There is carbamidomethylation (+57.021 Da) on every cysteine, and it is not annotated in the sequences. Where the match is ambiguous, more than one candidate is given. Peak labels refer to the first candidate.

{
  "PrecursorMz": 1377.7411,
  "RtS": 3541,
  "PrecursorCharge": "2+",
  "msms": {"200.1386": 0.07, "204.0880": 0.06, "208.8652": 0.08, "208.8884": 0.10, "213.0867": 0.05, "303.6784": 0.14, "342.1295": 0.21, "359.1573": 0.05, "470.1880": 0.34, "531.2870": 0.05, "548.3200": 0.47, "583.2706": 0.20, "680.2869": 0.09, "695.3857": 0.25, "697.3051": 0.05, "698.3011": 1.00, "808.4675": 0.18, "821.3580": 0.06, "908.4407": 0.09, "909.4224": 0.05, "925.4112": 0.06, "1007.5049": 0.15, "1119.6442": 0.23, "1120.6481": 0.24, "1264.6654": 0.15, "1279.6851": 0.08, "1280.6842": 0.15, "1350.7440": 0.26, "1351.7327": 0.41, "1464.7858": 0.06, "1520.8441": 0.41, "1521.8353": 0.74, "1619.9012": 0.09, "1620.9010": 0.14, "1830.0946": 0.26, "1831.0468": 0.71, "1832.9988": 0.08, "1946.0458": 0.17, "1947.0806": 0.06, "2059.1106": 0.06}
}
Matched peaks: y4 (548.3200), y5 (695.3857), y6 (808.4675), y9 (1119.6442), y10 (1279.6851), y11 (1350.7440), y13 (1520.8441), y14 (1619.9012), b6 (697.3051), b8 (925.4112), y4-NH3 (531.2870), b6-NH3 (680.2869), a2 (200.1386), internal PDE (342.1295), internal PDEQ (470.1880), internal PDEQL (583.2706), internal PDEQLD (698.3011), y9 isotope (1120.6481), y13 isotope (1521.8353), y14 isotope (1620.9010)
Candidates:
* NIPDEQLDPLVGIACPTILFPYLR, 0.90
Mods: only the fixed ones | Elemental formula: C127H200N30O36S | Theoretical neutral mass: 2753.4462 Da | Intensity explained: 63% | Bond coverage: 10 of 23 | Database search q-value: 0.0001 | Residues whose order the peaks leave open: N1-Q6, L7-D8, P9-L10, G12-I13, P16-I18, P21-R24

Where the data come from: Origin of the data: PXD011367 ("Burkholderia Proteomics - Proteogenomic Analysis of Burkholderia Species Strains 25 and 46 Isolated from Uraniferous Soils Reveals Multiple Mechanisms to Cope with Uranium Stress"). The sample material stems from Burkholderia sp. H5.7(2011). Recorded for this sample: strain: SRS-46; genome: SAMN08567954; material: cells; treatment: untreated (no uranium); dose: 0 µM uranium; time: 1 day; medium: 4 M medium with 0.04% yeast extract. The enzyme used for digestion was trypsin. The instrument used was Q Exactive.